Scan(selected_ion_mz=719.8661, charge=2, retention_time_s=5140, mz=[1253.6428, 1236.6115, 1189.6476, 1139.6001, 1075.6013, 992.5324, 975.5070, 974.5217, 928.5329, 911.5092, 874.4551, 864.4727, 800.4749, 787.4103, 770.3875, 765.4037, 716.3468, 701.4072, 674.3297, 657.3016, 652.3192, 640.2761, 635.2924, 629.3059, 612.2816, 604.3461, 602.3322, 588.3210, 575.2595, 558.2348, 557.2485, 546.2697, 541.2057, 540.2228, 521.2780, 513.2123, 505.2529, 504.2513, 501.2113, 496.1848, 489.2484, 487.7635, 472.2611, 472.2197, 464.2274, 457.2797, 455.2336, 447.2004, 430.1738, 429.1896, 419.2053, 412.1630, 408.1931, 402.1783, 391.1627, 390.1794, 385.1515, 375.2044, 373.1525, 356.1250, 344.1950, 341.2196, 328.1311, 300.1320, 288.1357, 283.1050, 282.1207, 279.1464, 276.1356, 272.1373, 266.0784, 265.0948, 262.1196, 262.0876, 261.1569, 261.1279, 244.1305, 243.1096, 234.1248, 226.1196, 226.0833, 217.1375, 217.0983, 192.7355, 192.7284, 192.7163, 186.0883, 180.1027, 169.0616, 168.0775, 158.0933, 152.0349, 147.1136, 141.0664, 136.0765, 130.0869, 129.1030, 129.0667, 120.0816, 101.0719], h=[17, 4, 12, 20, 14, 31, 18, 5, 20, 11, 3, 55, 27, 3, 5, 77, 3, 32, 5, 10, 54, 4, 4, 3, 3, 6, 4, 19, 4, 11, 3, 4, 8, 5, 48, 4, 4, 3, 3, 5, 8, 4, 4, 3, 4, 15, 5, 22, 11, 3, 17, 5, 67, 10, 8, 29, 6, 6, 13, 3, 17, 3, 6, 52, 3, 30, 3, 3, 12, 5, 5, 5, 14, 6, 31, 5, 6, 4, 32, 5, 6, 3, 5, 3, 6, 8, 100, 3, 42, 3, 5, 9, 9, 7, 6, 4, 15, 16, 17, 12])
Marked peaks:
mz,ion
101.0719,immonium Q
120.0816,immonium F
129.1030,y(1)-H2O
130.0869,y(1)-NH3
147.1136,y(1)
158.0933,a(2)
168.0775,b(2)-H2O
169.0616,b(2)-NH3
186.0883,b(2)
234.1248,internal NF-CO
243.1096,internal QN
244.1305,y(2)-NH3
261.1279,internal IM[+15.9949]
261.1569,y(2)
262.0876,internal M[+15.9949]N
262.1196,internal NF
272.1373,a(3)
276.1356,internal FQ
282.1207,b(3)-H2O
283.1050,b(3)-NH3
300.1320,b(3)
341.2196,internal QVL
344.1950,y(3)-CH4SO
375.2044,internal FQV
390.1794,y(3)-H2O
391.1627,y(3)-NH3
408.1931,y(3)
419.2053,a(4)
429.1896,b(4)-H2O
430.1738,b(4)-NH3
447.2004,b(4)
457.2797,y(4)-CH4SO
472.2611,internal QVLM
489.2484,internal NFQV
504.2513,y(4)-NH3
505.2529,internal LMIM[+15.9949]
521.2780,y(4)
557.2485,b(5)-H2O
558.2348,b(5)-NH3
575.2595,b(5)
588.3210,y(5)-CH4SO
635.2924,y(5)-NH3
652.3192,y(5)
657.3016,b(6)-NH3
674.3297,b(6)
701.4072,y(6)-CH4SO
765.4037,y(6)
770.3875,b(7)-NH3
787.4103,b(7)
800.4749,y(7)-CH4SO
864.4727,y(7)
928.5329,y(8)-CH4SO
975.5070,y(8)-NH3
992.5324,y(8)
1075.6013,y(9)-CH4SO
1139.6001,y(9)
1189.6476,y(10)-CH4SO
1236.6115,y(10)-NH3
1253.6428,y(10)
Shortlist:
1) GQNFQVLMIM[+15.9949]NK (99%)
Modified residues: oxidation on M10; Elemental formula: C62H103N17O18S2; Precursor error: +4.7 ppm; Explained intensity: 83%; Organism: Homo sapiens; Stretches of unproven order: G1-Q2

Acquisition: Sample species: Homo sapiens. Recorded for this sample: material: saliva; clinical group: healthy; fraction: 5. Digestion enzyme: trypsin. Ion dissociation was performed by HCD.